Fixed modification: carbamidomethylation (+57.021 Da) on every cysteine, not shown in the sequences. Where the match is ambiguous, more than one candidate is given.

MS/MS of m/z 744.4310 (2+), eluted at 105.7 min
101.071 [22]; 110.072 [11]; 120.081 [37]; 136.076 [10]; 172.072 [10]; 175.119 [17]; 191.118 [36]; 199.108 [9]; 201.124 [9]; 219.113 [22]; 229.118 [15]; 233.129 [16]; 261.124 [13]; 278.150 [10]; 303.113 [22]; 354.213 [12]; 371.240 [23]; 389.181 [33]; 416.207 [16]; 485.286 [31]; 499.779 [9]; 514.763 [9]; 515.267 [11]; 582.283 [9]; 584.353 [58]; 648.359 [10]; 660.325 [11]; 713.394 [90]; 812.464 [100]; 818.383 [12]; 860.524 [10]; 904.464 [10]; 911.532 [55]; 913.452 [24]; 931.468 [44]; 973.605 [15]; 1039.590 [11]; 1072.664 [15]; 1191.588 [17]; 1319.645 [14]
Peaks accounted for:
y6: 648.359
y9 +IVL: 973.605
y10 +V: 1072.664
b2 +GN: 172.072
b3 +M: 303.113
b5 +IV: 515.267
imm H: 110.072
Leading candidate: GNMIVIVLGHHLGK
Confidence in the match: more likely than not
Neutral mass: 1486.847 Da

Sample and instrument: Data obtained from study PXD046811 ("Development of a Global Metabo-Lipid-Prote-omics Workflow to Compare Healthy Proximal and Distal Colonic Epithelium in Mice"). The sample material stems from Mus musculus. Experimental condition: genotype: wild type; health: healthy. Proteins were digested with trypsin. For these measurements the instrument was Q Exactive HF-X and fragmentation was done by HCD.